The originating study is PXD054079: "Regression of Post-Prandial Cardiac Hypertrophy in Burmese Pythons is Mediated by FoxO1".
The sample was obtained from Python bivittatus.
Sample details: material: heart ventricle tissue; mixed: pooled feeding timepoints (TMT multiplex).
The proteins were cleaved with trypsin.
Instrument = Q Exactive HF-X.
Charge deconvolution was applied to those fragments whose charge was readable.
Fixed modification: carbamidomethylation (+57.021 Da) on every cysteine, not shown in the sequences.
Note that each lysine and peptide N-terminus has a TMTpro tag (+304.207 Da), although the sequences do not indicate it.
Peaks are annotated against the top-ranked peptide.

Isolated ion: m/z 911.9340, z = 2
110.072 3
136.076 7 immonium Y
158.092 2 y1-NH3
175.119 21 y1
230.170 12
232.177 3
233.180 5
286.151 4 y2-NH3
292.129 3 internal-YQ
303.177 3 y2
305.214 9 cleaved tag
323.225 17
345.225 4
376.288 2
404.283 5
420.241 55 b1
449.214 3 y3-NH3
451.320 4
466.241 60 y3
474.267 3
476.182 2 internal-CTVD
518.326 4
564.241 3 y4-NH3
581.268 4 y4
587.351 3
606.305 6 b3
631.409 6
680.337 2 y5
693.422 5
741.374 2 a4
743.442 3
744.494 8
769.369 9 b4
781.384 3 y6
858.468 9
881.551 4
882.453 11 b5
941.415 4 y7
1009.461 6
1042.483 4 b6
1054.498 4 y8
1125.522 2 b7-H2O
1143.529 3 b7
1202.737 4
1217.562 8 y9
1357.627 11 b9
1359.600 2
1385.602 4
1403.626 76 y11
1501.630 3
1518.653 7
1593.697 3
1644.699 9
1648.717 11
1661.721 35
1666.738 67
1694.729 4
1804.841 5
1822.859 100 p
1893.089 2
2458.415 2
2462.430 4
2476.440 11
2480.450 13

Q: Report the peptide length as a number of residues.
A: A total of 12 residues.

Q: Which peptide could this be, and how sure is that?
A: N[Deamidated]GEYLCTVDYQR (high, 99%)

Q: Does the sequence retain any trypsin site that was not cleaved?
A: No missed sites.

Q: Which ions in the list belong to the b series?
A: b1, b3, b4, b5, b6, b7 and b9.

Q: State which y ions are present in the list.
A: y1, y2, y3, y4, y5, y6, y7, y8, y9 and y11.